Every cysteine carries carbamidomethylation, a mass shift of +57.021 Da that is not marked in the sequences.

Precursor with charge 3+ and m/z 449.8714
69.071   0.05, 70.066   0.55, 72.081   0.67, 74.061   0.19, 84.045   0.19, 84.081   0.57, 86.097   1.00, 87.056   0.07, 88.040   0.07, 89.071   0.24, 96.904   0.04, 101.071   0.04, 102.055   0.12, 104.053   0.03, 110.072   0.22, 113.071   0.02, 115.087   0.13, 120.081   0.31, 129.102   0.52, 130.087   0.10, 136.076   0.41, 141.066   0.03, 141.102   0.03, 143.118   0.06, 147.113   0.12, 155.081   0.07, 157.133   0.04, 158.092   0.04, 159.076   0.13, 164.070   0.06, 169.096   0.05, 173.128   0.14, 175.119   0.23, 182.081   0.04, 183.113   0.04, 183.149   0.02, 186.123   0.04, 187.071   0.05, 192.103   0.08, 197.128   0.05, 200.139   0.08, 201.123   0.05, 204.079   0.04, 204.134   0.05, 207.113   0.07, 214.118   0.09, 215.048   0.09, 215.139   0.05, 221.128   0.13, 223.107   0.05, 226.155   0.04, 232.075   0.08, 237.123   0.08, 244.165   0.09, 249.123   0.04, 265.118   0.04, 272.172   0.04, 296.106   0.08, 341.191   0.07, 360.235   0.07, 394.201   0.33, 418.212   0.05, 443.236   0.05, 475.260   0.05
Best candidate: ACYTFTEDGRK (probable)
Theoretical neutral mass: 1346.5925 Da
Bonds covered: 4 of 10
Measured neutral mass: 1346.592 Da
Order not shown by the fragments: A1-C2, Y3-E7, G9-R10
Ions assigned: 74.061 y1++ | 84.045 immonium E-H2O | 84.081 immonium K-NH3 | 88.040 immonium D | 102.055 immonium E | 120.081 immonium F | 129.102 y1-H2O | 130.087 y1-NH3 | 136.076 immonium Y | 147.113 y1 | 204.079 a2 | 232.075 b2 | 360.235 y3 | 475.260 y4

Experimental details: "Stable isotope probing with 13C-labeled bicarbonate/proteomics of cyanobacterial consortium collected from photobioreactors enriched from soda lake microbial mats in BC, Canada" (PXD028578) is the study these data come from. The sample: organism: cyanobacterial consortium (Candidatus Phormidium alkaliphilum with heterotrophic bacteria); material: cell pellet; treatment: 13C-bicarbonate (2% 13C); setting: stirred photobioreactor, 16:8 h light:dark. Enzymatic digestion was performed using trypsin. MS2 spectra: HCD, acquired on Q Exactive.